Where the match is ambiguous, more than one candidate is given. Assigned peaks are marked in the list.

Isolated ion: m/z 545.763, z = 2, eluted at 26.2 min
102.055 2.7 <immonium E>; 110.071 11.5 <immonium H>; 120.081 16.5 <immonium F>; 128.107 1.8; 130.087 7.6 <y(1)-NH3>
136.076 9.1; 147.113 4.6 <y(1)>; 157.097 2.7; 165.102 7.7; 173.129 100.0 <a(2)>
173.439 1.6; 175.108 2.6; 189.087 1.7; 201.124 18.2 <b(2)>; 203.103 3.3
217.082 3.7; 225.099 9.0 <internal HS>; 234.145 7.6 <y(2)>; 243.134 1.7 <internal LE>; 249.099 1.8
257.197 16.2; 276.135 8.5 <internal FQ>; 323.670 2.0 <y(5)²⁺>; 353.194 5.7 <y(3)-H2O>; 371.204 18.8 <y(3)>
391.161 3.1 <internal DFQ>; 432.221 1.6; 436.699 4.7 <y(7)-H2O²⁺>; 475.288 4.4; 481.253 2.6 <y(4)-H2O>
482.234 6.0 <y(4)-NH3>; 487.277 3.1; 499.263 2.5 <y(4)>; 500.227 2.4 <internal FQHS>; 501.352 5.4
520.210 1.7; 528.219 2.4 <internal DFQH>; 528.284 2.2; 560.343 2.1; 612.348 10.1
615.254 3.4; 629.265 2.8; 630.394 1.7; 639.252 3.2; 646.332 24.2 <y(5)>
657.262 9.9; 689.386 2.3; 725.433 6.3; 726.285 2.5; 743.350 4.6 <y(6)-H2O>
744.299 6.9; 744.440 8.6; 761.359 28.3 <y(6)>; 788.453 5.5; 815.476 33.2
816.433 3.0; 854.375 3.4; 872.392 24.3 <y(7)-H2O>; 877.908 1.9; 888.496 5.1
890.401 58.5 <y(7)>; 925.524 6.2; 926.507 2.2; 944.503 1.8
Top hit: SLEDFQHSK, probability 0.99
Calculated monoisotopic mass: 1089.5091 Da
Source protein: 3-keto-steroid reductase/17-beta-hydroxysteroid dehydrogenase 7 (HSD17B7, P56937)
Species: Homo sapiens

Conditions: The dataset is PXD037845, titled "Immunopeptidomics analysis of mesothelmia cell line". This one is from Homo sapiens. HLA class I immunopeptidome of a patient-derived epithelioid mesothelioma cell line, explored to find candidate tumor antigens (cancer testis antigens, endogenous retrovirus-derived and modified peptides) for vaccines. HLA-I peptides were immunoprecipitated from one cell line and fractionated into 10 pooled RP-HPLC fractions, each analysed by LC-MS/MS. Enzyme: none (no digestion step). MS instrument: Orbitrap Fusion.